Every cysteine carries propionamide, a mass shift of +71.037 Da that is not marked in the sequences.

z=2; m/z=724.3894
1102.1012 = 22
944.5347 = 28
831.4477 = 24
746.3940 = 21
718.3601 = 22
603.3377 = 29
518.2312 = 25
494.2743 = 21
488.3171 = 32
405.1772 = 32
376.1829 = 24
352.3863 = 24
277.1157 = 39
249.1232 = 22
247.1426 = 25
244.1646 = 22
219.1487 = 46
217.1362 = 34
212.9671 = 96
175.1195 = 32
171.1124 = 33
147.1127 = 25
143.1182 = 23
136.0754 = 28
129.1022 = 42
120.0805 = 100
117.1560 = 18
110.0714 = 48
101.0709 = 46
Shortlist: {"FEQVILDN[Deamidated]IVTR": "99%"}
Chemical formula: C65H106N16O21; Calculated mass: 1446.7718 Da; Precursor error: -5.2 ppm; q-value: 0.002; Organism: Bos taurus; Precursor neutral mass: 1446.764 Da
Peak identities: 175.1195 y1 +R, 488.3171 y4 +IVT, 603.3377 y5 +N[Deamidated], 718.3601 y6 +D, 831.4477 y7 +L, 944.5347 y8 +I, 277.1157 b2 +FE, 405.1772 b3 +Q, 249.1232 a2, 101.0709 Imm-Q, 120.0805 Imm-F

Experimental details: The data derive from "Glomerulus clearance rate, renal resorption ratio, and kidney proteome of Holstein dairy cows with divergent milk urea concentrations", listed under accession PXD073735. Species of origin: Bos taurus. Conditions of this sample: strain: German Holstein; material: kidney cortex and medulla; medium: total mixed ration, 15% crude protein. Proteolysis: trypsin. Tandem mass spectra were obtained on Q Exactive HF.